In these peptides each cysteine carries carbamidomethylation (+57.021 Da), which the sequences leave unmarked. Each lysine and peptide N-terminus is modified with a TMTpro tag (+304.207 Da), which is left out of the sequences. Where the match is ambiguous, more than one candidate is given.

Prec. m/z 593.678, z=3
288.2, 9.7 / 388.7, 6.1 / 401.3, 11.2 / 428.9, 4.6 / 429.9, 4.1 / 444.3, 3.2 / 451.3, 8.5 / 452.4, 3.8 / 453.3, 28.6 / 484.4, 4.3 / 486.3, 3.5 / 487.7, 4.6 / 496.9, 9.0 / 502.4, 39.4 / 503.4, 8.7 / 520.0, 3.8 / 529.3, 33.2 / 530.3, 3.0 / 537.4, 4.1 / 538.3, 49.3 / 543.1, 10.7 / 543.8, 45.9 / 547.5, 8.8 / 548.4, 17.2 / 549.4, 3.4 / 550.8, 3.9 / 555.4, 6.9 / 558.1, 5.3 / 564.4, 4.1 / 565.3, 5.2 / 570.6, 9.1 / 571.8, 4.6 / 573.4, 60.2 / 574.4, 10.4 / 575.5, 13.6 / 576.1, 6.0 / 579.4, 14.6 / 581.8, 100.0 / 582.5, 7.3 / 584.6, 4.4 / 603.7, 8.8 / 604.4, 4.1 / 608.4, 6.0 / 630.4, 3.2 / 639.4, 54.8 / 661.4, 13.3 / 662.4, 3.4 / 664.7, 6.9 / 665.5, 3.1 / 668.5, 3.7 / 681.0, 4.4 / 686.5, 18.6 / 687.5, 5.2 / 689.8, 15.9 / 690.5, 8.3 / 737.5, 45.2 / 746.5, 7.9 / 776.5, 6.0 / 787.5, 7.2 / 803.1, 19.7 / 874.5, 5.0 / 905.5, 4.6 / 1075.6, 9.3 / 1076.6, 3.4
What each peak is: y2 +LR = 288.2; y3 +I = 401.3; y5 +AT = 573.4; y6 +I = 686.5; y7 +T = 787.5; y8 +S = 874.5; b3 +SGV = 548.4; b4 +L = 661.4; b5 +D = 776.5; b6 +E = 905.5; b6^2+ = 453.3; b7^2+ +S = 496.9; b8^2+ +T = 547.5; b9^2+ +I = 603.7; b10^2+ +A = 639.4; b11^2+ +T = 689.8; b12^2+ +I = 746.5; b13^2+ +L = 803.1; y4-H2O = 484.4; y5-H2O = 555.4; y6-H2O = 668.5; b8-H2O = 1075.6; b8-H2O^2+ = 538.3; b10-H2O^2+ = 630.4; b12-H2O^2+ = 737.5; y4 or y9^2+ = 502.4; b3 M+1 = 549.4; y5 M+1 = 574.4; b4 M+1 = 662.4; y6 M+1 = 687.5; b8-H2O M+1 = 1076.6
Putative IDs:
#1 SGVLDESTIATILR (near certain, 99%)
Mods: only the fixed ones; Monoisotopic mass: 1778.0110 Da; Cleavages seen: 11 of 13; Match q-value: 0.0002; Protein's organism: Homo sapiens; Stretches of unproven order: S1-V3

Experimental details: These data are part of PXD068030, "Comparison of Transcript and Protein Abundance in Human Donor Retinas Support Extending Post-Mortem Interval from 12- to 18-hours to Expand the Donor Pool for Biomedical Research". Sample from Homo sapiens. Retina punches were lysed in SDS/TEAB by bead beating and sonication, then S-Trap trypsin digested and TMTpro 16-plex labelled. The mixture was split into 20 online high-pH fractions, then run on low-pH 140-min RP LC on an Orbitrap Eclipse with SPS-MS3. The sample: material: retina (macular punch inferior to fovea); mixed in multiplex: post-mortem interval 12 h and 18 h, 7 donors; fraction: high pH fraction 27% acetonitrile. The enzyme used for digestion was trypsin. Instrument: Orbitrap Eclipse; fragmentation: CID. Fragment masses are of low resolution, good to about 0.5 m/z.